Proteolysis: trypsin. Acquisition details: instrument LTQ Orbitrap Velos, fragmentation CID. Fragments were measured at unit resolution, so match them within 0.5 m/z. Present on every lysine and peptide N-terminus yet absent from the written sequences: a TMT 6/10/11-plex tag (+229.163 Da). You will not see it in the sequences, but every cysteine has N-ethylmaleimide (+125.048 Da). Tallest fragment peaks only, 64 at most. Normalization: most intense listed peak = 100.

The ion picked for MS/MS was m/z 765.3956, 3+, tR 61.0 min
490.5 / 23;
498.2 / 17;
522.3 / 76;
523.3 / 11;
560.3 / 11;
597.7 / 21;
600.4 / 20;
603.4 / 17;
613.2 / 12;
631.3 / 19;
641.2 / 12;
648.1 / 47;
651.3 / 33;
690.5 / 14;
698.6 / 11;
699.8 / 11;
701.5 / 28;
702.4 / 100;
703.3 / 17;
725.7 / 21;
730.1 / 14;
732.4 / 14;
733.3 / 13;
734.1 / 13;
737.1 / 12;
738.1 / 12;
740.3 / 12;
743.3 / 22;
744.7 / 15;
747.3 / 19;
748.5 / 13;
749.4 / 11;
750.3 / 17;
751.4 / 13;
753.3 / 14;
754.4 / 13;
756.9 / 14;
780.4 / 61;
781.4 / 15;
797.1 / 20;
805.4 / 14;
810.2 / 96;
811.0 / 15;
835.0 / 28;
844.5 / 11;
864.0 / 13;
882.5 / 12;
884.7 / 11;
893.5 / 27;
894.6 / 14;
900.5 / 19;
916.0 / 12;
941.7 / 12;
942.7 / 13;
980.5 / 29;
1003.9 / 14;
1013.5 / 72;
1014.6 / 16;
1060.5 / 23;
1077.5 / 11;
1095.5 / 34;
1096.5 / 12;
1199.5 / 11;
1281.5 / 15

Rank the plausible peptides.
SQDAAPTLWDSLEEPHIR (almost certain)

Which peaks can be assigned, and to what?
y4 522.3, y5 651.3, y6 780.4, y7 893.5, y8 980.5, y9 1095.5, y10 1281.5, y10++ 641.2, y13++ 797.1, b3 560.3, b4 631.3, b5 702.4, b7 900.5, b8 1013.5, b9 1199.5, b9++ 600.4, b11++ 701.5, b16++ 1003.9, b17++ 1060.5, b7-H2O 882.5, y4 M+1 523.3, b5 M+1 703.3, y7 M+1 894.6, b8 M+1 1014.6, y9 M+1 1096.5

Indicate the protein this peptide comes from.
Formin-1 (Fmn1, Q05860), residues 1007 to 1024.

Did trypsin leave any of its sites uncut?
No.

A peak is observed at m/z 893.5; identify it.
Ion: y7. m/z: 893.5. Corresponds to the last 7 residues (LEEPHIR), charge 1+.

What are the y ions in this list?
y4, y5, y6, y7, y8, y9, y10 and y13.